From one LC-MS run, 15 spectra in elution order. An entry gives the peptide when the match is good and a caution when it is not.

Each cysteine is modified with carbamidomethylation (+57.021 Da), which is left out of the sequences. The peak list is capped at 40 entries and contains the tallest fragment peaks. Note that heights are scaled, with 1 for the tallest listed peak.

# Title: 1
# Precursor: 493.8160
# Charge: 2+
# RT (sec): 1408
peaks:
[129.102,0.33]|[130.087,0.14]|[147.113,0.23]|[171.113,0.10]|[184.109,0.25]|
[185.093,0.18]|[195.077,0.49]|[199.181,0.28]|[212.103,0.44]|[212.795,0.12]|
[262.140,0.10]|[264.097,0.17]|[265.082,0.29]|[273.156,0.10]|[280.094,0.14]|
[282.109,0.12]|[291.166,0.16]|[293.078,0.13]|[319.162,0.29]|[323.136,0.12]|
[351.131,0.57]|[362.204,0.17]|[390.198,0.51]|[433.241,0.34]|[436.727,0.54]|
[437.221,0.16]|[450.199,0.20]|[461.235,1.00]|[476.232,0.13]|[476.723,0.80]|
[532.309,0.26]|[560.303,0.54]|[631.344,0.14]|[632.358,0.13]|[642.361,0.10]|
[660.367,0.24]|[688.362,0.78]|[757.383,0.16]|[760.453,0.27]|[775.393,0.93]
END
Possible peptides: no reliable match
Neutral mass: 985.617 Da

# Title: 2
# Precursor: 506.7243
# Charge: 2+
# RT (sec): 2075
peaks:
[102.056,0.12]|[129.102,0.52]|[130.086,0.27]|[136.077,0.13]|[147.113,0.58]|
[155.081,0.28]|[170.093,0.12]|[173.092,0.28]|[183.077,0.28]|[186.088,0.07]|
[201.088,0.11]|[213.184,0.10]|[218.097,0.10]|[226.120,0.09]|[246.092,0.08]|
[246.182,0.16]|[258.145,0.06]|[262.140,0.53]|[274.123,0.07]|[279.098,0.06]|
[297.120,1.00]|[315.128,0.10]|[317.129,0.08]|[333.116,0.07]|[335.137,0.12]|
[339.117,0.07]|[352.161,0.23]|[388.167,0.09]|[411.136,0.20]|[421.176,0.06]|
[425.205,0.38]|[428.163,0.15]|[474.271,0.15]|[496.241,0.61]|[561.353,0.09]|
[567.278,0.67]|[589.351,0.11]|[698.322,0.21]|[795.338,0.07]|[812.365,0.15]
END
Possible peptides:
- EANMAAYDK (99%)
Modifications: none; Bond coverage: 7 of 8; Neutral mass: 1011.434 Da
Explained peaks: y1 at 147.113; y2 at 262.140; y3 at 425.205; y4 at 496.241; y5 at 567.278; y6 at 698.322; y7 at 812.365; b2 at 201.088; b3 at 315.128; y1-H2O at 129.102; y1-NH3 at 130.086; y7-NH3 at 795.338; b2-H2O at 183.077; b3-H2O at 297.120; b4-H2O at 428.163; a1 at 102.056; a2 at 173.092; AN internal at 186.088; NM-CO internal at 218.097; NM internal at 246.092; MAA internal at 274.123; YD internal at 279.098; ANM internal at 317.129; ANMA internal at 388.167; Imm-Y at 136.077

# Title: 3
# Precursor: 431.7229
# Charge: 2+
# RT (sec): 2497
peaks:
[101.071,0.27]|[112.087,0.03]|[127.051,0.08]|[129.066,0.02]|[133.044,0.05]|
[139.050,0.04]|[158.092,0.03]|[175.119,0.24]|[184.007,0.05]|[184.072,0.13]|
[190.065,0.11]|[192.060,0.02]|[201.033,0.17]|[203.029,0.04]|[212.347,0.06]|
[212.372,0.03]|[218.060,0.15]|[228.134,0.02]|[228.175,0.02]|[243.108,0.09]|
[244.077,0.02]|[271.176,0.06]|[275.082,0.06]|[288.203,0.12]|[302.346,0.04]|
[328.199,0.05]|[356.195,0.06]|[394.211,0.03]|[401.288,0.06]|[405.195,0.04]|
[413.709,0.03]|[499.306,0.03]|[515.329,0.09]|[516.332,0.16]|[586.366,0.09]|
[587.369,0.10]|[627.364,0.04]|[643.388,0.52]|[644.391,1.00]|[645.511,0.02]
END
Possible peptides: unassigned
Neutral mass: 861.431 Da
Some peaks fit a peptide that may have been co-isolated: GCGANILR [z=2] - y1 at 175.119; b2 at 218.060; b3 at 275.082; y2 at 288.203; y3 at 401.288; y4 at 515.329; y5 at 586.366; y6 at 643.388

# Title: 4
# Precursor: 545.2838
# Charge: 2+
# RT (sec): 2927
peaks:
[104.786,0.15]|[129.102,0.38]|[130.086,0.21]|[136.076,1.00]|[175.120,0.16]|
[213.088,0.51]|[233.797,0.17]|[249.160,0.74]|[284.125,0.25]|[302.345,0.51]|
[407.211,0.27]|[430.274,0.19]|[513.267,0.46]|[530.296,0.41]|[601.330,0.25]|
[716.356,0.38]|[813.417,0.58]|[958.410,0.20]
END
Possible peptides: no peptide assigned
Neutral mass: 1088.553 Da

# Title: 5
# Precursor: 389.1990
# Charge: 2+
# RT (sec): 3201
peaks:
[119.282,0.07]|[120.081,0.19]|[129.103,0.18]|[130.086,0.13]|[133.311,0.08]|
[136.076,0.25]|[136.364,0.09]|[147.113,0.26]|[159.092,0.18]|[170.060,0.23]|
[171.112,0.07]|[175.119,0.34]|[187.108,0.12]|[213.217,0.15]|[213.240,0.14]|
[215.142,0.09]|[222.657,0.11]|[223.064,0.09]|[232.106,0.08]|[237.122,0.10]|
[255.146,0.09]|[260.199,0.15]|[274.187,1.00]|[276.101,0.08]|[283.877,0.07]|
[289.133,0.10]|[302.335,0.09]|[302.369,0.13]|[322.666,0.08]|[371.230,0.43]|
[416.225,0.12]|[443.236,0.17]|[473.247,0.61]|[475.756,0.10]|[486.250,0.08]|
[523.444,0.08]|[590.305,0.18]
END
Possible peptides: no peptide assigned
Neutral mass: 776.383 Da

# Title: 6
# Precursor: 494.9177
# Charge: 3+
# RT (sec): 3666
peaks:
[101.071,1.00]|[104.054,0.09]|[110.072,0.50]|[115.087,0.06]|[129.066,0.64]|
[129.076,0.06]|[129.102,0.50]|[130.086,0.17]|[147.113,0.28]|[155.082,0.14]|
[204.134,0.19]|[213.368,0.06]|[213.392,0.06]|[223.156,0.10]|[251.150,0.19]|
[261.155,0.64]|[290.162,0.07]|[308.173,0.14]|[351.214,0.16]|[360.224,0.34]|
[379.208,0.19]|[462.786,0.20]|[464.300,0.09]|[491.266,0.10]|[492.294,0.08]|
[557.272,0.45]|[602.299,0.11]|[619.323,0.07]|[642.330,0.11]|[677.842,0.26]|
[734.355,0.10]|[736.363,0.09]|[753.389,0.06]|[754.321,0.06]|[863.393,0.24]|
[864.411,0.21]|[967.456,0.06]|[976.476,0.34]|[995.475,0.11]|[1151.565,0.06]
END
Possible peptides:
- GAAGIHLEDQMVGGK (99%)
Modifications: none; Bond coverage: 12 of 14; Neutral mass: 1481.731 Da
Explained peaks: y1 at 147.113; y2 at 204.134; y3 at 261.155; y4 at 360.224; y5 at 491.266; y6 at 619.323; y7 at 734.355; y8 at 863.393; y9 at 976.476; y10++ at 557.272; y12++ at 642.330; y13++ at 677.842; b2 at 129.066; y1-H2O at 129.102; y1-NH3 at 130.086; y6-NH3 at 602.299; a2 at 101.071; IH-CO internal at 223.156; IH internal at 251.150; GIH internal at 308.173; AGIH internal at 379.208; Imm-M at 104.054; Imm-H at 110.072

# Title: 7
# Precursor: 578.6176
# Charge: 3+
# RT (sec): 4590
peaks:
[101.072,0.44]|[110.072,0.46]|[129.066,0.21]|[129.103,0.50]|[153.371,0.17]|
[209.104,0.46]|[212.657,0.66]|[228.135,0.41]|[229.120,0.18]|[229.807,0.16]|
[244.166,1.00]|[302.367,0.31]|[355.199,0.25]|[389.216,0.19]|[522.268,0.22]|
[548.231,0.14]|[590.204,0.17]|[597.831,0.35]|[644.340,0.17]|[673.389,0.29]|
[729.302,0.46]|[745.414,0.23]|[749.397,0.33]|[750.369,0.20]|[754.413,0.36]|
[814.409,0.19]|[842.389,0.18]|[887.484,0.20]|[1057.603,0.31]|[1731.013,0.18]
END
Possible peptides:
- YRYDMLAATM[Oxidation]LGQGK (90%)
Modifications: oxidation on M10; Bond coverage: 4 of 14; Neutral mass: 1732.831 Da
Explained peaks: y4 at 389.216; y7 at 750.369; b5 at 729.302; b6 at 842.389; y1-H2O at 129.103; Imm-Q at 101.072
Probably mixed in: GAVELAHAVVDATKEPK [z=3] - b2 at 129.066; b3 at 228.135; y2 at 244.166; y6 at 673.389; b8 at 749.397; y8 at 887.484

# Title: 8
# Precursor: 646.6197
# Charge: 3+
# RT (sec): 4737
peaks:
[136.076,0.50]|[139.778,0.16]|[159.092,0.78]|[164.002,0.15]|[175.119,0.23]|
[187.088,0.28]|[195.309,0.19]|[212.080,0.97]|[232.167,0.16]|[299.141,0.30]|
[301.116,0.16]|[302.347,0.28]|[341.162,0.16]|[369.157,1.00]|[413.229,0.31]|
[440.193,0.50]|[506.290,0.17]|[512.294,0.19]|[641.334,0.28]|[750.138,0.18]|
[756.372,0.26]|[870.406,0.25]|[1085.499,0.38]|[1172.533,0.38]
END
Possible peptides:
- [Gln->pyro-Glu]-QAWAYYSSGANDEVTHR (99%)
Modifications: cyclisation to pyroglutamate on the N-terminus; Bond coverage: 10 of 16; Neutral mass: 1936.837 Da
Explained peaks: y1 at 175.119; y3 at 413.229; y4 at 512.294; y5 at 641.334; y6 at 756.372; y7 at 870.406; y10 at 1085.499; y11 at 1172.533; b3 at 369.157; b4 at 440.193; a3 at 341.162; AND internal at 301.116; Imm-Y at 136.076; Imm-W at 159.092

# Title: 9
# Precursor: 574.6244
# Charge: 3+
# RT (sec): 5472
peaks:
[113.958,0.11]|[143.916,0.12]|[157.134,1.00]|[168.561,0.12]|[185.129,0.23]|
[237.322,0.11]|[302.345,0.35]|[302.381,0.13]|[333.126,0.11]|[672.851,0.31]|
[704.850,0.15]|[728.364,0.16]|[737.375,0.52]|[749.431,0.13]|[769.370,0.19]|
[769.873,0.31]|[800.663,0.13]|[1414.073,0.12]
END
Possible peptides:
- AIEILRDEIEM[Oxidation]SMR (35%)
- AIEILRDEIEMSM[Oxidation]R (20%)
Neutral mass: 1720.851 Da
Explained peaks for the leading candidate: y11++ at 704.850; y12++ at 769.370; b2 at 185.129; y11-CH4SO++ at 672.851; y12-CH4SO++ at 737.375; a2 at 157.134; y12++ M+1 at 769.873

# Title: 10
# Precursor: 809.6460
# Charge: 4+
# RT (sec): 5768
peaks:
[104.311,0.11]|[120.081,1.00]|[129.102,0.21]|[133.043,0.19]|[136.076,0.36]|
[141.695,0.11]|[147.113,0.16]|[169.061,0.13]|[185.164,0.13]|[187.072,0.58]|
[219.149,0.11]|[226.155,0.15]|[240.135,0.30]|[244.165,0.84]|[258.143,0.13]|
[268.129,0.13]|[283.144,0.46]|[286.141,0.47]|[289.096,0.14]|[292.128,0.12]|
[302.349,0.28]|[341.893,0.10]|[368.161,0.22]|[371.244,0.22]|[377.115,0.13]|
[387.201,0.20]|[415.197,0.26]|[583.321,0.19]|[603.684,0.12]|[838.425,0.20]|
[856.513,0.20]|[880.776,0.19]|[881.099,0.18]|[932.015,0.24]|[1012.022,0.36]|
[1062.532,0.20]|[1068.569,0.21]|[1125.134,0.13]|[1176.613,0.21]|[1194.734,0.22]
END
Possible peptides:
- EGVFYGACSELCGTGHANMPIKIEAVSLPK (90%)
Modifications: only the fixed ones; Bond coverage: 11 of 29; Neutral mass: 3234.555 Da
Explained peaks: y1 at 147.113; y2 at 244.165; y8 at 856.513; y11 at 1194.734; y18++ at 932.015; y19++ at 1012.022; y20++ at 1068.569; y22++ at 1176.613; y25+++ at 880.776; b2 at 187.072; b3 at 286.141; y1-H2O at 129.102; y2-H2O at 226.155; b2-H2O at 169.061; b3-H2O at 268.129; b4-H2O at 415.197; a3 at 258.143; GAC internal at 289.096; YGA internal at 292.128; FYG internal at 368.161; CSE internal at 377.115; Imm-F at 120.081; Imm-C(cam) at 133.043; Imm-Y at 136.076

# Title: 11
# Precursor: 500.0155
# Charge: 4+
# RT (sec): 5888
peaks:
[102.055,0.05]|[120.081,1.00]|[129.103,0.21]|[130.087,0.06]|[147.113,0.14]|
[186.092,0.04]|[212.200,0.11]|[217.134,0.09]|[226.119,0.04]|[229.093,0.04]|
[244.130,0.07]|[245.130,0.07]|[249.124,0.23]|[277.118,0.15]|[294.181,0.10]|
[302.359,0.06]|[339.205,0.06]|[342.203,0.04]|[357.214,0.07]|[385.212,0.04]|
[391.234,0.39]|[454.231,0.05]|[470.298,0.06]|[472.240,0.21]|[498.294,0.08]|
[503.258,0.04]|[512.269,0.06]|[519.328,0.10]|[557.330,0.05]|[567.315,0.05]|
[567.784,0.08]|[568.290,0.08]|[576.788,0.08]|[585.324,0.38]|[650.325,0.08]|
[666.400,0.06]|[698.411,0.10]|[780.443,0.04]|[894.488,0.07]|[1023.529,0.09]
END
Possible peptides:
- DKIDLLFEENNFKPFK (99%)
Modifications: none; Bond coverage: 14 of 15; Neutral mass: 1996.033 Da
Explained peaks: y1 at 147.113; y2 at 294.181; y3 at 391.234; y4 at 519.328; y5 at 666.400; y6 at 780.443; y7 at 894.488; y8 at 1023.529; y8++ at 512.269; y9++ at 576.788; y10++ at 650.325; b2 at 244.130; b3 at 357.214; b4 at 472.240; b5 at 585.324; b6 at 698.411; y1-H2O at 129.103; y1-NH3 at 130.087; y8-H2O++ at 503.258; y9-H2O++ at 567.784; b2-H2O at 226.119; b3-H2O at 339.205; b4-H2O at 454.231; b5-H2O at 567.315; a5 at 557.330; PF-CO internal at 217.134; NN internal at 229.093; PF internal at 245.130; FE-CO internal at 249.124; FE internal at 277.118; IDL internal at 342.203; KIDL internal at 470.298; Imm-E at 102.055; Imm-F at 120.081; y9-H2O++ M+1 at 568.290

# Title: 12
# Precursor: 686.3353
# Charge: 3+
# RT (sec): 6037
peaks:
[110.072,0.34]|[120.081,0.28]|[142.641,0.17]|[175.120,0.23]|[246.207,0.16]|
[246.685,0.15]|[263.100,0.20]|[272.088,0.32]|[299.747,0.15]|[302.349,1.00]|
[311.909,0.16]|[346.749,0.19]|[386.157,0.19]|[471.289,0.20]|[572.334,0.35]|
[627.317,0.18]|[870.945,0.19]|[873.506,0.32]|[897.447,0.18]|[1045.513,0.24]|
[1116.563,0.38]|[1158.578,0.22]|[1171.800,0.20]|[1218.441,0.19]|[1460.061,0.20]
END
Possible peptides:
- DSNSSIVTHAMNDIFLHR (90%)
Modifications: none; Bond coverage: 6 of 17; Neutral mass: 2055.984 Da
Explained peaks: y1 at 175.120; y4 at 572.334; y8 at 1045.513; y9 at 1116.563; y10++ at 627.317; y15++ at 870.945; y7-NH3 at 897.447; Imm-H at 110.072; Imm-F at 120.081

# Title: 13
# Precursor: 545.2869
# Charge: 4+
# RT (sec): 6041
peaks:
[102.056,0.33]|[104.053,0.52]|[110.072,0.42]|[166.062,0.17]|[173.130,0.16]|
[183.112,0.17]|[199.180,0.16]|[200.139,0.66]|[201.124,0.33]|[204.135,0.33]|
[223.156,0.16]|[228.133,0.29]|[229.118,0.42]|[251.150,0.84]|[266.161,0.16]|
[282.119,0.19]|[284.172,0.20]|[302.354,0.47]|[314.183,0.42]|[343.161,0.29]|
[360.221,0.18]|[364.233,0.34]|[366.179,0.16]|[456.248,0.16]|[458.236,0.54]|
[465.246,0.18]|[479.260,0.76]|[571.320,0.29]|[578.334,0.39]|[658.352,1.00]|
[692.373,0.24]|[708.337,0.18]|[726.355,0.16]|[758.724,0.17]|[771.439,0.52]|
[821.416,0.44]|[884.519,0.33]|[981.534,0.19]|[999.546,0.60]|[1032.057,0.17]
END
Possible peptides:
- IHIDVNEMNIDLLSISSHK (99%)
Modifications: none; Bond coverage: 13 of 18; Neutral mass: 2177.118 Da
Explained peaks: y2 at 284.172; y4 at 458.236; y5 at 571.320; y6 at 658.352; y7 at 771.439; y8 at 884.519; y9 at 999.546; b2 at 251.150; b3 at 364.233; b4 at 479.260; b5 at 578.334; b6 at 692.373; b7 at 821.416; y2-H2O at 266.161; y9-H2O at 981.534; a2 at 223.156; LS-CO internal at 173.130; LS-H2O internal at 183.112; NI-CO internal at 200.139; LS internal at 201.124; NI internal at 228.133; ID internal at 229.118; VNE internal at 343.161; HID internal at 366.179; NIDL internal at 456.248; HIDV internal at 465.246; Imm-E at 102.056; Imm-M at 104.053; Imm-H at 110.072

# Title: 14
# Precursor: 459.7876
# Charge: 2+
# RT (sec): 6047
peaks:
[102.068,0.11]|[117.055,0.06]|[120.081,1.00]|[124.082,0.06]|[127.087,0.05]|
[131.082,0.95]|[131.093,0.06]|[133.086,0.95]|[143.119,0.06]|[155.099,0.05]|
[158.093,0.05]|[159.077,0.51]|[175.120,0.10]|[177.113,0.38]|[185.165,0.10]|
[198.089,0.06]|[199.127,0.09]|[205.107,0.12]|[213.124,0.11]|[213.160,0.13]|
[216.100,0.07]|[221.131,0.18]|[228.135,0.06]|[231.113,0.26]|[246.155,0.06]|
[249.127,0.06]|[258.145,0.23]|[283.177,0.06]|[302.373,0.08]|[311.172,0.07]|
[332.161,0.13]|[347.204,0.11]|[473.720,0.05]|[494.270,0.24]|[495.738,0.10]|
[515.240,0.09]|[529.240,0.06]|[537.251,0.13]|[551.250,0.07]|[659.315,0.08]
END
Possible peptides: not identified
Neutral mass: 917.561 Da

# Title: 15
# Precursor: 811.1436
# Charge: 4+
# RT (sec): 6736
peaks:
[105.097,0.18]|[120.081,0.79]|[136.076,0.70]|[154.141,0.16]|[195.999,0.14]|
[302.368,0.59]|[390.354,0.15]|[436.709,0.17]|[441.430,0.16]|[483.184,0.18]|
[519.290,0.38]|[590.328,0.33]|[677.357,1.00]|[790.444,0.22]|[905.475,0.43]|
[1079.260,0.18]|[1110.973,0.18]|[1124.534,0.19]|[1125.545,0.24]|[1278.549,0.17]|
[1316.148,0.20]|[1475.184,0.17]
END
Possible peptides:
- SPTFVGDLTMAHEGIVGGAEFGYDISAGSISR (60%)
Neutral mass: 3240.545 Da
Explained peaks: y5 at 519.290; y6 at 590.328; y7 at 677.357; y8 at 790.444; y9 at 905.475; y11 at 1125.545; Imm-F at 120.081; Imm-Y at 136.076

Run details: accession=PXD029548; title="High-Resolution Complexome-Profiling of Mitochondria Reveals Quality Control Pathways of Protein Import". Derived from Saccharomyces cerevisiae. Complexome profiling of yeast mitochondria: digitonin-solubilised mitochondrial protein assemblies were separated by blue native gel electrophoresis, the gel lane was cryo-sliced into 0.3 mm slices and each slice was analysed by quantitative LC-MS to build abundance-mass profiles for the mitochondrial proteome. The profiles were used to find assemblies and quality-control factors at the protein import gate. Sample conditions: material: isolated mitochondria; extract: digitonin-solubilised protein complexes, blue native gel slice; fraction: gel slice 113. Proteolytic enzyme: trypsin. Acquisition instrument: Orbitrap Exploris 480.